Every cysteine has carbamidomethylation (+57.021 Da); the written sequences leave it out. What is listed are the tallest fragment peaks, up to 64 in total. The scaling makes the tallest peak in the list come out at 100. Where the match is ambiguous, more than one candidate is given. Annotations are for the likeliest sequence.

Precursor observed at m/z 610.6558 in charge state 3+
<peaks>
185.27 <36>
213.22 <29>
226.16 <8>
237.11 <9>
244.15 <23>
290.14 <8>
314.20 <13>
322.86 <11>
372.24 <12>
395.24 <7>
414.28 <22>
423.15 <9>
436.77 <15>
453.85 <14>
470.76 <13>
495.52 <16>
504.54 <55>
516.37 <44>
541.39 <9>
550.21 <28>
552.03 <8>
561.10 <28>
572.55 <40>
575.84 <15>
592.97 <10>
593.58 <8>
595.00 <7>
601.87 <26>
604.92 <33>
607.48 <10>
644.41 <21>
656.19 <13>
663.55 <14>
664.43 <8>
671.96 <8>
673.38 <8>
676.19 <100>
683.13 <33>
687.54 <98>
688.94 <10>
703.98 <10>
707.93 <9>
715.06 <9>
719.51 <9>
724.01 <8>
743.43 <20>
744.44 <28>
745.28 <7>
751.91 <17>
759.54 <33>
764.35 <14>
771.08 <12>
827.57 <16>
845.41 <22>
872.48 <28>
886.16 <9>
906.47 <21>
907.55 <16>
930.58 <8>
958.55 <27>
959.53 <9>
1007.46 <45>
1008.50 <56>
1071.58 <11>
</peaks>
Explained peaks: 290.14 -> y2 +DR; 516.37 -> y4 +PE; 644.41 -> y5 +K; 322.86 -> y5++; 759.54 -> y6 +D; 872.48 -> y7 +L; 436.77 -> y7++; 572.55 -> b5; 673.38 -> b6 +T; 744.44 -> b7 +A; 845.41 -> b8 +T; 958.55 -> b9 +I; 1071.58 -> b10 +L; 771.08 -> b14++; 930.58 -> a9; 604.92 -> p-H2O+++; 745.28 -> b7 iso1; 959.53 -> b9 iso1
ID: RLCAATATILDKPEDR (99%)
Monoisotopic mass: 1828.9465 Da
Bonds covered: 9 of 15
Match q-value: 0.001
Organism: Mus musculus
Measured neutral mass: 1828.946 Da
Stretches of unproven order: R1-A5, P13-E14, D15-R16

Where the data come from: The specimen is from Mus musculus. Recorded for this sample: material: oncogene-expressing (E1A, HRas G12V) mouse embryonic fibroblasts; genotype: control shRNA (Renilla); medium: DMEM with 10% FBS. The proteins had been digested by trypsin. Acquired on Orbitrap Eclipse with HCD. The fragment scans are low resolution (about ±0.5 m/z).